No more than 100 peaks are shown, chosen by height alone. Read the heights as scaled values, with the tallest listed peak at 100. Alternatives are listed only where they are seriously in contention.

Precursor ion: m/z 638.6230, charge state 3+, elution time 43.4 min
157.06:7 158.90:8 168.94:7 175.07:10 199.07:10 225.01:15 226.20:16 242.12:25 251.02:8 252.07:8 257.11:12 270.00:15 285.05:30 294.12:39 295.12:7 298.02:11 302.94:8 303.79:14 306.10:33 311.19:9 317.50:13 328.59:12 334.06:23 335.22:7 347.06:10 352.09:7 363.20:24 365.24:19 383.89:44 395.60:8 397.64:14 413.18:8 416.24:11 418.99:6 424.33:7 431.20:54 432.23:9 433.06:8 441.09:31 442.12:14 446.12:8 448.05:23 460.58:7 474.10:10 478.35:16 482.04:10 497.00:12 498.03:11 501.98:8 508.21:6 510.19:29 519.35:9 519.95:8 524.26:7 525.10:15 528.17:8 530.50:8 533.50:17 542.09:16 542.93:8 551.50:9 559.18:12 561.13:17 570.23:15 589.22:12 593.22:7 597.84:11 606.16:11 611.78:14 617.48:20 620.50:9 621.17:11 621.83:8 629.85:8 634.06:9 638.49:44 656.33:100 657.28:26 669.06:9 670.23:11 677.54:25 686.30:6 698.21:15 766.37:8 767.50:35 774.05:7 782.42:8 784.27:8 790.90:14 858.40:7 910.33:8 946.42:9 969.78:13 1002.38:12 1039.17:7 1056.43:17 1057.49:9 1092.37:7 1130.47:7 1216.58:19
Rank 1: M[Oxidation]WNLHC[Carbamidomethyl]SGQQPQHFK
Confidence in the match: 0.98
Modified residues: oxidation on M1 and carbamidomethylation on C6
Chemical formula: C83H120N26O23S2
Precursor error: +0.6 ppm
Backbone bonds with an ion: 11 of 14
Fragment matches: y2 at 294.12; y3 at 431.20; y4 at 559.18; y5 at 656.33; y5++ at 328.59; y6 at 784.27; y9 at 1056.43; y10 at 1216.58; y11++ at 677.54; y13++ at 790.90; b2 at 334.06; b3 at 448.05; b4 at 561.13; b5 at 698.21; b6 at 858.40; b8 at 1002.38; b9 at 1130.47; b10++ at 629.85; y3-H2O at 413.18; y6-H2O at 766.37; a2 at 306.10; immonium W at 158.90; y3 M+1 at 432.23; y5 M+1 at 657.28; y9 M+1 at 1057.49

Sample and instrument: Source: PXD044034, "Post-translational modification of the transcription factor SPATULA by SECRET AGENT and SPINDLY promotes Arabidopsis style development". Sampled organism(s): Arabidopsis thaliana. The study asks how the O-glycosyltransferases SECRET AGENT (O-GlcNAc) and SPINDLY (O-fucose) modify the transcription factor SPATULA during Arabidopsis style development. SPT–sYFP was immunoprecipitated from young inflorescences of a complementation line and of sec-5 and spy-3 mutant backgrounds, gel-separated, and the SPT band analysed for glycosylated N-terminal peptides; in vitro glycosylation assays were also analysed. Sample details: material: inflorescence. The digestion used trypsin. For these measurements the instrument was Orbitrap Fusion and fragmentation was done by HCD. The fragment scans are low resolution (about ±0.5 m/z).